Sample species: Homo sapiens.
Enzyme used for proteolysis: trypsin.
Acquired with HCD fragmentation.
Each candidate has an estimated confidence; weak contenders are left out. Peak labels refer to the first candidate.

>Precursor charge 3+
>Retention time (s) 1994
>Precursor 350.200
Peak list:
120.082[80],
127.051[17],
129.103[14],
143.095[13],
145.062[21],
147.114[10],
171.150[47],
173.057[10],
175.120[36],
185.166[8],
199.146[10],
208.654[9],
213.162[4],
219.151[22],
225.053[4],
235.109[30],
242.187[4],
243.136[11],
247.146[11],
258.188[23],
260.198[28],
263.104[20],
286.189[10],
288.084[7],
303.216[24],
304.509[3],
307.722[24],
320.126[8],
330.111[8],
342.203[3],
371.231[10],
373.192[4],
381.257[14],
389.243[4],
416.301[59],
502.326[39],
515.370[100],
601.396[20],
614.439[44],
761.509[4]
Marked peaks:
  175.120 y1+
  303.216 y2+
  416.301 y3+
  208.654 y3++
  515.370 y4+
  258.188 y4++
  614.439 y5+
  307.722 y5++
  761.509 y6+
  381.257 y6++
  173.057 b2+
  288.084 b3+
  286.189 y2-NH3+
  145.062 a2+
  171.150 int. VV-CO
  185.166 int. VL-CO
  199.146 int. VV
  213.162 int. VL
  219.151 int. FV-CO
  235.109 int. DF-CO
  242.187 int. LK
  247.146 int. FV
  263.104 int. DF
  320.126 int. GDF
  120.082 immonium F
Call: DGDFVVLKR (very high, 99%)
Molecular formula: C47H77N13O14
Calculated monoisotopic mass: 1047.5713 Da
Explained intensity: 77%
Species: Homo sapiens
Order not shown by the fragments: D1-G2